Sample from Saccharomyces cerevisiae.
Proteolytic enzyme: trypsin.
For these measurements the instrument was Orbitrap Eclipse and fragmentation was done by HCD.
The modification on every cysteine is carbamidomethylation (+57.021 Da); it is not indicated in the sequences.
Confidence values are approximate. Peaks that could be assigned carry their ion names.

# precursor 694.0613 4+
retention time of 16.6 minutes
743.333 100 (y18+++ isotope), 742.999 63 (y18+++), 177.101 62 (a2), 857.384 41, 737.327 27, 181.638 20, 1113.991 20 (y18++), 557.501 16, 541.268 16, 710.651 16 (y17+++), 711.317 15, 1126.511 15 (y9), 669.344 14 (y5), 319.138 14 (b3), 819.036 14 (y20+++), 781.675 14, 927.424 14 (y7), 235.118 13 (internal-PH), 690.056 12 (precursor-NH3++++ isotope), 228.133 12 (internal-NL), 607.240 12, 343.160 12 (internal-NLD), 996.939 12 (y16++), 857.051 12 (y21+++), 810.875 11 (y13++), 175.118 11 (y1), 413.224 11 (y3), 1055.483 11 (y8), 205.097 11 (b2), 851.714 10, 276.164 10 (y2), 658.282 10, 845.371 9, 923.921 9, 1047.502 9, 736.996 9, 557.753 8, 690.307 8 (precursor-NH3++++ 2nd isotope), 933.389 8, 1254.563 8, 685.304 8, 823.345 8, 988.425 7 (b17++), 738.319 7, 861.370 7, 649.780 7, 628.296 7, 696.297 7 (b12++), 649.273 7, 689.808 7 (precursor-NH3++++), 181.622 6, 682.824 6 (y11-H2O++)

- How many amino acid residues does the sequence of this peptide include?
  Peptide length = 23 residues.

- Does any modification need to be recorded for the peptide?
  Modifications to report: none.

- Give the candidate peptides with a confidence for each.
  GFNLDPHEQDTHQQAQEEQQHTR
Confidence: 0.99

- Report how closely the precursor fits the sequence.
  That is an error of -2.7 ppm, since the calculated m/z is 694.0632.

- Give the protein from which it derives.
  cAMP-dependent protein kinase regulatory subunit (BCY1, P07278), residues 104 to 126.